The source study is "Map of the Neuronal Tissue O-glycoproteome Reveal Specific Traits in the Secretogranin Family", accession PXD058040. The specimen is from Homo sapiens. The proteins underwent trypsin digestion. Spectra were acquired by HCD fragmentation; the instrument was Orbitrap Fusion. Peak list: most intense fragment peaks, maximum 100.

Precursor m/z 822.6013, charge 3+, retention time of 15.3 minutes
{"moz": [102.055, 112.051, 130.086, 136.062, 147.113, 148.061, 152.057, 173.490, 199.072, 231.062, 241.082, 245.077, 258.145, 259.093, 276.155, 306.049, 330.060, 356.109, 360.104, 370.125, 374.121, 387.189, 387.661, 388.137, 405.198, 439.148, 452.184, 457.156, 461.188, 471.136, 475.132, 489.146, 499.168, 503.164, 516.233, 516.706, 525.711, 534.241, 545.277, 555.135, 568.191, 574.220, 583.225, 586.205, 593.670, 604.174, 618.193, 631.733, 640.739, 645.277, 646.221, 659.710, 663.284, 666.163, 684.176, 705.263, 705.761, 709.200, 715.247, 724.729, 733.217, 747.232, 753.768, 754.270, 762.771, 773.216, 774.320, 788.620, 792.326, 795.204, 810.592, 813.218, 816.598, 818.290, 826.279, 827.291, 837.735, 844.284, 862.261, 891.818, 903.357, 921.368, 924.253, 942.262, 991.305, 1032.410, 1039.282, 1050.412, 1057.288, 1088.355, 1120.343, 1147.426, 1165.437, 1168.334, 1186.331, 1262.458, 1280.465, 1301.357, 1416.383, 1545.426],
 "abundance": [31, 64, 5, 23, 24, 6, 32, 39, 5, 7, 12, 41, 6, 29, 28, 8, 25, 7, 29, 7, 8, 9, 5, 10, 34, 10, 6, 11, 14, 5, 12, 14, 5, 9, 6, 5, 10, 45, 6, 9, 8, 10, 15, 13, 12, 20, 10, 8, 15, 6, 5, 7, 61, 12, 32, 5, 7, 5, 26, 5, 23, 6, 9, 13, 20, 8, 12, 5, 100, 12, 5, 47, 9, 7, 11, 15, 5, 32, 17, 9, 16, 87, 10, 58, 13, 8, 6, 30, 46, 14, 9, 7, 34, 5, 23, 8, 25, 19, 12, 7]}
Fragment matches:
147.113 → y1 +K
276.155 → y2 +E
405.198 → y3 +E
534.241 → y4 +E
663.284 → y5 +E
792.326 → y6 +E
921.368 → y7 +E
461.188 → y7^2
1050.412 → y8 +E
525.711 → y8^2
1165.437 → y9 +D
583.225 → y9^2
1280.465 → y10 +D
640.739 → y10^2
705.263 → y11^2 +E
762.771 → y12^2 +D
827.291 → y13^2 +E
891.818 → y14^2 +E
259.093 → b2 +EE
555.135 → b4 +S[+79.9663]E
684.176 → b5 +E
813.218 → b6 +E
942.262 → b7 +E
1057.288 → b8 +D
1186.331 → b9 +E
1301.357 → b10 +D
1416.383 → b11 +D
1545.426 → b12 +E
130.086 → y1-17
258.145 → y2-18
387.189 → y3-18
516.233 → y4-18
645.277 → y5-18
774.320 → y6-18
387.661 → y6-18^2
903.357 → y7-18
452.184 → y7-18^2
1032.410 → y8-18
516.706 → y8-18^2
1147.426 → y9-18
574.220 → y9-18^2
1262.458 → y10-18
631.733 → y10-18^2
753.768 → y12-18^2
818.290 → y13-18^2
241.082 → b2-18
457.156 → b4-98
586.205 → b5-98
666.163 → b5-18
715.247 → b6-98
795.204 → b6-18
844.284 → b7-98
924.253 → b7-18
1039.282 → b8-18
1088.355 → b9-98
102.055 → a1
816.598 → precursor-18^3
231.062 → internal DD
245.077 → internal ED
356.109 → internal EED-18
360.104 → internal DED
370.125 → internal EEE-18
374.121 → internal EED
388.137 → internal EEE
475.132 → internal DEDD
489.146 → internal EDED
503.164 → internal EEED
705.761 → y11^2 isotope
754.270 → y12-18^2 isotope
Best match: EES[+79.9663]EEEEDEDDEEEEEEEK (95%)
Modified residues: phosphorylation on S3
Elemental formula: C91H133N20O58P
Calculated mass: 2464.7810 Da
Mass error: +0.4 ppm
Cleavages seen: 16 of 18
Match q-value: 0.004
Precursor neutral mass: 2464.782 Da
Residues the ladder does not order: S3-E4